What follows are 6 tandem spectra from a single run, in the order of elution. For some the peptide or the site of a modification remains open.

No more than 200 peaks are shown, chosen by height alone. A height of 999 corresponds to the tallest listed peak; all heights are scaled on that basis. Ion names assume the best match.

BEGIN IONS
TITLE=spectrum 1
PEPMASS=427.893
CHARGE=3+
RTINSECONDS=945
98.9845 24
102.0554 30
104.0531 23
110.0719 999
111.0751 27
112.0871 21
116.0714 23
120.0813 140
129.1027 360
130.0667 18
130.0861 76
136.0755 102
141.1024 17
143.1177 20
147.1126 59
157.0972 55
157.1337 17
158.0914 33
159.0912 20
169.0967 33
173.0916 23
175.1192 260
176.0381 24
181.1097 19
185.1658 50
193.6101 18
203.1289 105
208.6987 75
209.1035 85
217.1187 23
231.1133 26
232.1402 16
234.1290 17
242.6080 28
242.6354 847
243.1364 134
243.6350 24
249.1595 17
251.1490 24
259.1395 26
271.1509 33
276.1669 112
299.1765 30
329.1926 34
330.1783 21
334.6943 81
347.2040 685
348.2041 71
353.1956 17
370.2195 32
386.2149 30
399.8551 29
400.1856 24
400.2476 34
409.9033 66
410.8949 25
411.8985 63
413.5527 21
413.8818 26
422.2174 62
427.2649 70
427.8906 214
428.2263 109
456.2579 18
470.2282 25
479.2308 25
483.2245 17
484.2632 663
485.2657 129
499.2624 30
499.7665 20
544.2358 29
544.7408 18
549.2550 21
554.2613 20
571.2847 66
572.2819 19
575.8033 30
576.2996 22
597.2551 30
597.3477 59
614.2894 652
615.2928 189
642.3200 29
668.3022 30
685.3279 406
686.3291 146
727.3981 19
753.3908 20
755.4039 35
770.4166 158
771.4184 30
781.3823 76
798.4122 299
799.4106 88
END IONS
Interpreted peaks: 175.1192: y(1), 276.1669: y(2), 347.2040: y(3), 484.2632: y(4), 242.6354: y(4)^2, 597.3477: y(5), 299.1765: y(5)^2, 334.6943: y(6)^2, 271.1509: b(2), 370.2195: b(3), 499.2624: b(4), 614.2894: b(5), 685.3279: b(6), 798.4122: b(7), 158.0914: y(1)-NH3, 259.1395: y(2)-NH3, 329.1926: y(3)-H2O, 330.1783: y(3)-NH3, 575.8033: y(10)-NH3^2, 353.1956: b(3)-NH3, 668.3022: b(6)-NH3, 781.3823: b(7)-NH3, 770.4166: a(7), 422.2174: p-NH3^3, 427.8906: p^3, 173.0916: int AT, 181.1097: int HA-CO, 209.1035: int HA, 251.1490: int LH, 102.0554: E immonium, 110.0719: H immonium, 112.0871: R-NH3 immonium, 111.0751: H immonium M+1, 243.1364: y(4)^2 M+1, 348.2041: y(3) M+1, 428.2263: p^3 M+1, 485.2657: y(4) M+1, 576.2996: y(10)-NH3^2 M+1, 615.2928: b(5) M+1, 686.3291: b(6) M+1, 771.4184: a(7) M+1, 799.4106: b(7) M+1
Assignment: [Carbamyl]-ARVEDALHATR
Confidence in the match: 75%
Also possible: none of these, probability 25%
Neutral mass: 1280.657 Da

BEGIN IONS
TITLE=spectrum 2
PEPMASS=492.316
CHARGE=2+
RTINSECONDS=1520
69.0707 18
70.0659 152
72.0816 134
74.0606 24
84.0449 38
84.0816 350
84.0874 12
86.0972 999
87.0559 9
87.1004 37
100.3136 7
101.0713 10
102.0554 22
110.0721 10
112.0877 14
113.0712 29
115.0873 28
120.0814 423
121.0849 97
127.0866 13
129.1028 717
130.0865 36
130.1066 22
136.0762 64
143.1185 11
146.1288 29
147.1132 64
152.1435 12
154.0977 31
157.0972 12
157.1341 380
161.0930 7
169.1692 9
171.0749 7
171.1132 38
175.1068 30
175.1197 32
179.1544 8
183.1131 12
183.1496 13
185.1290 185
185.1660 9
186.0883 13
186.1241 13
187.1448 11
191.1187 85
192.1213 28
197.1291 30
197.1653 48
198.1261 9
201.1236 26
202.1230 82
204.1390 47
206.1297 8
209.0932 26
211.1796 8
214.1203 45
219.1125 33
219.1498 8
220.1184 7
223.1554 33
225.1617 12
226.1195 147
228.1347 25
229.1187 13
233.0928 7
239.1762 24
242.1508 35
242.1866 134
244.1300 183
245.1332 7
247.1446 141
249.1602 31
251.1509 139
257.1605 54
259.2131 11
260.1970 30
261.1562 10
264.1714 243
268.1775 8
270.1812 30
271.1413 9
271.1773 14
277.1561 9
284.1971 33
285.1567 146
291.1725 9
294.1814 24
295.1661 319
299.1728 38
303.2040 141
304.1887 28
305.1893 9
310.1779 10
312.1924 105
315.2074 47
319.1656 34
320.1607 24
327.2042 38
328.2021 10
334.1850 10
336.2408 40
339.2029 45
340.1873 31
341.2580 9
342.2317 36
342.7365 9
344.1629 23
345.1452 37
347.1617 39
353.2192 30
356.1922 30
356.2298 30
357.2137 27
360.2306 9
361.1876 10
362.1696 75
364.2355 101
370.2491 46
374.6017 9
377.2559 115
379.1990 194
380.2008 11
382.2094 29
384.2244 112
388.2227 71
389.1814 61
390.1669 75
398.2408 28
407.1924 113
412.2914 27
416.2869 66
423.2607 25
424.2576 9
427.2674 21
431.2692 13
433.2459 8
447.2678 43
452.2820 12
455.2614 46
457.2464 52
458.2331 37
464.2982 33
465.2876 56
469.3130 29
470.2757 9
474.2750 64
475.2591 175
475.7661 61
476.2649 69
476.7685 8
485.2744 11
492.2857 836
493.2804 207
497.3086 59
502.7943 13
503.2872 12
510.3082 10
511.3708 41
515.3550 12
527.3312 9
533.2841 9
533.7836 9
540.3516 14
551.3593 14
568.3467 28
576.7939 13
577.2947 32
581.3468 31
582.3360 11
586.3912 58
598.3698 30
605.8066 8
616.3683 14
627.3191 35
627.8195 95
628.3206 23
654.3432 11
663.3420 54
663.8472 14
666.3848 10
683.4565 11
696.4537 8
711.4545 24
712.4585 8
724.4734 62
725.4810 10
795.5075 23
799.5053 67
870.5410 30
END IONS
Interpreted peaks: 175.1068: y(2), 303.2040: y(3), 416.2869: y(4), 515.3550: y(5), 586.3912: y(6), 799.5053: y(9), 870.5410: y(10), 185.1290: b(2), 242.1508: b(3), 299.1728: b(4), 398.2408: b(5), 568.3467: b(7), 157.0972: y(2)-H2O, 427.2674: y(10)-NH3^2, 157.1341: a(2), 271.1773: a(4), 540.3516: a(7), 186.0883: int AGG, 214.1203: int GGV, 228.1347: int GVA, 270.1812: int VAV, 284.1971: int AVI, 285.1567: int AGGV, 327.2042: int GVAV, 341.2580: int VIK, 412.2914: int AVIK, 72.0816: V immonium, 84.0816: K-NH3 immonium, 86.0972: L/I immonium, 87.1004: L/I immonium M+1
Assignment: LAGGVAVIKVG
Confidence in the match: 90%
Also possible: none found
Mods: none; Monoisotopic mass: 982.6175 Da; Share of listed intensity explained: 27%; Backbone bonds with an ion: 9 of 10; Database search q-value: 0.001; Neutral mass: 982.617 Da

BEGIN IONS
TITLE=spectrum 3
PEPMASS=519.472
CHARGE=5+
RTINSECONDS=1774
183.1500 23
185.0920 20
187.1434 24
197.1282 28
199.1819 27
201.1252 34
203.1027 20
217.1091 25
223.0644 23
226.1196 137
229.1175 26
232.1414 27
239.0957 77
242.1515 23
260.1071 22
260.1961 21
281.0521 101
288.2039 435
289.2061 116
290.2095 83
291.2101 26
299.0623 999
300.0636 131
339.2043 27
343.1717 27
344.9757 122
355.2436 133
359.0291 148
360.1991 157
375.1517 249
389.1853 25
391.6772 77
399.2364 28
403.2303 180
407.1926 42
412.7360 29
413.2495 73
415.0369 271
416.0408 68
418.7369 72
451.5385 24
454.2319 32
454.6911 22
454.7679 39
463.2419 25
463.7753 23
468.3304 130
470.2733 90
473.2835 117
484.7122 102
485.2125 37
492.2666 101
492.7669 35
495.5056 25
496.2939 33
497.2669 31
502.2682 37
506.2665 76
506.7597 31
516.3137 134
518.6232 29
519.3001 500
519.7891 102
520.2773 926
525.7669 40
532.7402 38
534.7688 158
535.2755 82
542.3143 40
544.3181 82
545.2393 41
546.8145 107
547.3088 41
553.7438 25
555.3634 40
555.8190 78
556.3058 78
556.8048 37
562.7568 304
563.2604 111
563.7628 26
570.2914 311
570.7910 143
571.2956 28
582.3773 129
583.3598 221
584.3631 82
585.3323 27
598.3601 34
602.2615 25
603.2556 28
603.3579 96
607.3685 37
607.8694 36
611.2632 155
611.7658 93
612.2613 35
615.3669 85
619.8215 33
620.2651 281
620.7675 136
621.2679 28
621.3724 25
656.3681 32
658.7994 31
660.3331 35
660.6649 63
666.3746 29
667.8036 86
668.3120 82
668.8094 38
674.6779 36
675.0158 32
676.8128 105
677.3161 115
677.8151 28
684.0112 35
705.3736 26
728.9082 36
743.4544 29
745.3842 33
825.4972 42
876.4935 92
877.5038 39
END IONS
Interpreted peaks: 232.1414: y(2), 360.1991: y(3), 473.2835: y(4), 544.3181: y(5), 615.3669: y(6), 391.6772: y(7)^2, 484.7122: y(9)^2, 562.7568: y(11)^2, 620.2651: y(12)^2, 676.8128: y(13)^2, 355.2436: b(3), 468.3304: b(4), 582.3773: b(5), 825.4972: b(7), 413.2495: b(7)^2, 463.7753: b(8)^2, 621.3724: b(11)^2, 660.3331: b(18)^3, 684.0112: b(19)^3, 745.3842: b(21)^3, 343.1717: y(3)-NH3, 553.7438: y(11)-H2O^2, 611.2632: y(12)-H2O^2, 667.8036: y(13)-H2O^2, 454.7679: b(8)-H2O^2, 555.8190: b(10)-H2O^2, 556.3058: b(10)-NH3^2, 485.2125: y(9)^2 M+1, 556.8048: b(10)-NH3^2 M+1, 563.2604: y(11)^2 M+1, 563.7628: y(11)^2 M+2, 611.7658: y(12)-H2O^2 M+1, 620.7675: y(12)^2 M+1, 621.2679: y(12)^2 M+2, 660.6649: b(18)^3 M+1, 677.3161: y(13)^2 M+1, 677.8151: y(13)^2 M+2
Assignment: RVVINKDTTTIIDGVGEEAAIQGR, carrying a calcium ion in place of two protons (+37.947 Da) at an undetermined site
Confidence in the match: 90%
Also possible: none found
Neutral mass: 2592.324 Da

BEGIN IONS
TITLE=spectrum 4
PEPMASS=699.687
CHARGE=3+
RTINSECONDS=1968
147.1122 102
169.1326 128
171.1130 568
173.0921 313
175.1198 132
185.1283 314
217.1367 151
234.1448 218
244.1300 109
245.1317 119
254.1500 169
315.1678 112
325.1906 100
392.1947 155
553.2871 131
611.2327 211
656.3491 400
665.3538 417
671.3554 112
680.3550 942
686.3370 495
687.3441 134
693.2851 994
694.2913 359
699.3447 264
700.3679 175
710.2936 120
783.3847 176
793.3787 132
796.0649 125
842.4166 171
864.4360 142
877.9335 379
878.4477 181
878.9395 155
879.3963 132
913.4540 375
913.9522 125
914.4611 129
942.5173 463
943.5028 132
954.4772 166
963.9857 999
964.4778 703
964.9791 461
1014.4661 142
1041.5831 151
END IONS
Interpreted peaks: 147.1122: y(1), 234.1448: y(2), 693.2851: y(6), 879.3963: y(8), 842.4166: y(15)^2, 877.9335: y(16)^2, 913.4540: y(17)^2, 963.9857: y(18)^2, 171.1130: b(2), 793.3787: b(8), 553.2871: b(11)^2, 254.1500: b(3)-H2O, 325.1906: b(4)-H2O, 173.0921: int TA, 185.1283: int AL, 244.1300: int TAA, 694.2913: y(6) M+1, 913.9522: y(17)^2 M+1, 914.4611: y(17)^2 M+2
Assignment: AVTAAVEELKALSVPC[Carbamidomethyl]SDSK, carrying a sodium ion in place of a proton (+21.982 Da) at an undetermined site
Confidence in the match: 90%
Also possible: none found
Neutral mass: 2096.039 Da

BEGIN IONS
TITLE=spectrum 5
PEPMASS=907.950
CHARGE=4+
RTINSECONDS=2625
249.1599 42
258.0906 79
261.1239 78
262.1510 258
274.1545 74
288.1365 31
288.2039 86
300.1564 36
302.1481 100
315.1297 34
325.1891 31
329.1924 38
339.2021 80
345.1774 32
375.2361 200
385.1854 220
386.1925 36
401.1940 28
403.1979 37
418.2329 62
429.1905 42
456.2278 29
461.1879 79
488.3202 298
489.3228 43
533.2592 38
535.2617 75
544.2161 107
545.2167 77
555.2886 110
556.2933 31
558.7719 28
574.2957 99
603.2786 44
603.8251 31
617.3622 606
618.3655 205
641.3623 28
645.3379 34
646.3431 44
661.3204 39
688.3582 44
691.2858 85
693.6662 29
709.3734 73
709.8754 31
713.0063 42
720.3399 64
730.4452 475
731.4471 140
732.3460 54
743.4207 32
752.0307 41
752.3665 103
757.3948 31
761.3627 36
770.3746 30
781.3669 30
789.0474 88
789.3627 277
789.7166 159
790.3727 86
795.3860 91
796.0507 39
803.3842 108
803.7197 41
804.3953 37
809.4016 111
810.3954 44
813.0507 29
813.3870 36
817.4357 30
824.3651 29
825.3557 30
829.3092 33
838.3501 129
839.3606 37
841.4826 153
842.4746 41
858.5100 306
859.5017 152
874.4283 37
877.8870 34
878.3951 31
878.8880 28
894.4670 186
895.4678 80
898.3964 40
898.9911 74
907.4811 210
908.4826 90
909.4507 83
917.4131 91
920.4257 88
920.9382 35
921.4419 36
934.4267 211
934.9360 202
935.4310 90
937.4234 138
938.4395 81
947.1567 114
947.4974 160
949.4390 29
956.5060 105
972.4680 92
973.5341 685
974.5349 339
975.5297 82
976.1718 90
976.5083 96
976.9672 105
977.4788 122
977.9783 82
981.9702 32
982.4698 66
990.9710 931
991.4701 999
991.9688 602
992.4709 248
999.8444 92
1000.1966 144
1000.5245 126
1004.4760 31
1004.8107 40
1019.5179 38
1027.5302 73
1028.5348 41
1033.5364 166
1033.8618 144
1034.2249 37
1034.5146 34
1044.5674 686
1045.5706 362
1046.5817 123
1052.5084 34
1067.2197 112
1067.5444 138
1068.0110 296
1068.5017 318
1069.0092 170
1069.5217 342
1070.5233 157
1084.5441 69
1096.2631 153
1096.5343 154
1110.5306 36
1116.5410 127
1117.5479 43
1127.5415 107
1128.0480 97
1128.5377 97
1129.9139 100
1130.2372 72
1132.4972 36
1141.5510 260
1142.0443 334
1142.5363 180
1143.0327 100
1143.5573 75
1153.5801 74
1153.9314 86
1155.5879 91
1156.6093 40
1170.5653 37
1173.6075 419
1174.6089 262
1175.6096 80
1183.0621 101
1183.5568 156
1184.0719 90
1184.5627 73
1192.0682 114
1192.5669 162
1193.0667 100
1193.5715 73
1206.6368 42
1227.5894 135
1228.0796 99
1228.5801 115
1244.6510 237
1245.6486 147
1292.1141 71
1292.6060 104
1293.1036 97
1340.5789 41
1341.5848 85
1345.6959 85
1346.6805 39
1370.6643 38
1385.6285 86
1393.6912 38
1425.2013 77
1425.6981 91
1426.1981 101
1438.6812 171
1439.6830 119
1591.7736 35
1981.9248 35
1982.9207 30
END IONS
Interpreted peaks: 262.1510: y(2), 375.2361: y(3), 488.3202: y(4), 617.3622: y(5), 730.4452: y(6), 858.5100: y(7), 973.5341: y(8), 1044.5674: y(9), 1173.6075: y(10), 1244.6510: y(11), 1345.6959: y(12), 429.1905: b(4), 544.2161: b(5), 691.2858: b(6), 838.3501: b(7), 937.4234: b(8), 533.2592: b(9)^2, 1340.5789: b(11), 877.8870: b(14)^2, 934.4267: b(15)^2, 990.9710: b(16)^2, 1068.0110: b(18)^2, 1141.5510: b(19)^2, 761.3627: b(19)^3, 1192.0682: b(20)^2, 1227.5894: b(21)^2, 1292.1141: b(22)^2, 841.4826: y(7)-NH3, 956.5060: y(8)-NH3, 1027.5302: y(9)-NH3, 1155.5879: y(10)-H2O, 981.9702: b(16)-H2O^2, 982.4698: b(16)-NH3^2, 1183.0621: b(20)-H2O^2, 401.1940: a(4), 302.1481: int PGF, 315.1297: int ADQ, 403.1979: int PGFT, 603.2786: int PGFTAE, 489.3228: y(4) M+1, 545.2167: b(5) M+1, 618.3655: y(5) M+1, 731.4471: y(6) M+1, 839.3606: b(7) M+1, 878.3951: b(14)^2 M+1, 934.9360: b(15)^2 M+1, 935.4310: b(15)^2 M+2, 974.5349: y(8) M+1, 975.5297: y(8) M+2, 991.4701: b(16)^2 M+1, 991.9688: b(16)^2 M+2, 992.4709: b(16)^2 M+3, 1028.5348: y(9)-NH3 M+1, 1045.5706: y(9) M+1, 1046.5817: y(9) M+2, 1142.0443: b(19)^2 M+1, 1142.5363: b(19)^2 M+2, 1143.0327: b(19)^2 M+3, 1174.6089: y(10) M+1, 1175.6096: y(10) M+2, 1183.5568: b(20)-H2O^2 M+1, 1192.5669: b(20)^2 M+1, 1193.0667: b(20)^2 M+2, 1193.5715: b(20)^2 M+3, 1245.6486: y(11) M+1, 1292.6060: b(22)^2 M+1, 1293.1036: b(22)^2 M+2, 1341.5848: b(11) M+1
Assignment: YAGHDFFVKC[Carbamidomethyl]DERELLPGFTAEADQLELLSR picked at isotope +2
Confidence in the match: 99%
Also possible: none found
Mods: carbamidomethylation on C10; Monoisotopic mass: 3625.7511 Da; Share of listed intensity explained: 56%; Backbone bonds with an ion: 22 of 30; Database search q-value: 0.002; Neutral mass: 3627.771 Da (M+2 peak)

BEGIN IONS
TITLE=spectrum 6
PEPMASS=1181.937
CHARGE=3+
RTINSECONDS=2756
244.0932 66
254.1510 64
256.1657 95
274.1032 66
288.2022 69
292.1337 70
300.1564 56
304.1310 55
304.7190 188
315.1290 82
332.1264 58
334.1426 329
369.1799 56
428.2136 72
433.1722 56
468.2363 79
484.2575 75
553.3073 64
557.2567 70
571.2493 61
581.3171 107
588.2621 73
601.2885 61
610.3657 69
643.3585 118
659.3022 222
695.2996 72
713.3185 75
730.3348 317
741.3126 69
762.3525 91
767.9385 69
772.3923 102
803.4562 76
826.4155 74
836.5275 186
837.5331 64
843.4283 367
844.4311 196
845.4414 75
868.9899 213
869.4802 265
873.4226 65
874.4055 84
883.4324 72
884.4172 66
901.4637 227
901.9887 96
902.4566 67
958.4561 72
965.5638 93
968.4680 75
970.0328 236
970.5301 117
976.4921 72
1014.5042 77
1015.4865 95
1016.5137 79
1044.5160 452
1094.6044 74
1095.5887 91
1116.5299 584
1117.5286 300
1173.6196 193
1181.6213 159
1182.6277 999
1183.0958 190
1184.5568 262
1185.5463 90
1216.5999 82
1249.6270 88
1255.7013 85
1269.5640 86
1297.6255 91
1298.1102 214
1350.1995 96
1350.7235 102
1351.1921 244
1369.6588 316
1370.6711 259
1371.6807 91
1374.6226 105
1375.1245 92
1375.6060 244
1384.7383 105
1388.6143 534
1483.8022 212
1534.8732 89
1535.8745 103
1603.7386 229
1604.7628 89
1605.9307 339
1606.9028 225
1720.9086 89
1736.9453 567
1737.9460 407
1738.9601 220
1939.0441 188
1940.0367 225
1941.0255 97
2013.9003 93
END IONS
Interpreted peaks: 334.1426: y(3), 1939.0441: y(18), 970.0328: y(18)^2, 1350.1995: y(26)^2, 256.1657: b(3), 428.2136: b(5), 730.3348: b(8), 843.4283: b(9), 1015.4865: b(11), 1116.5299: b(12), 1603.7386: b(17), 713.3185: b(8)-NH3, 883.4324: b(10)-NH3, 244.0932: int AGD, 254.1510: int PGV, 274.1032: int GDT, 300.1564: int LAD, 315.1290: int AAGD, 369.1799: int DPGV, 844.4311: b(9) M+1, 845.4414: b(9) M+2, 970.5301: y(18)^2 M+1, 1117.5286: b(12) M+1, 1940.0367: y(18) M+1, 1941.0255: y(18) M+2
Assignment: IAAGDTSNLGDTSTLADPGVVEKLLEEKQAIAMPS picked at isotope +2
Confidence in the match: 60%
Also possible: none of these, probability 40%
Neutral mass: 3542.789 Da (M+2 peak)

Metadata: Peptides were generated by digestion with trypsin. MS/MS on Q Exactive, fragmentation by HCD.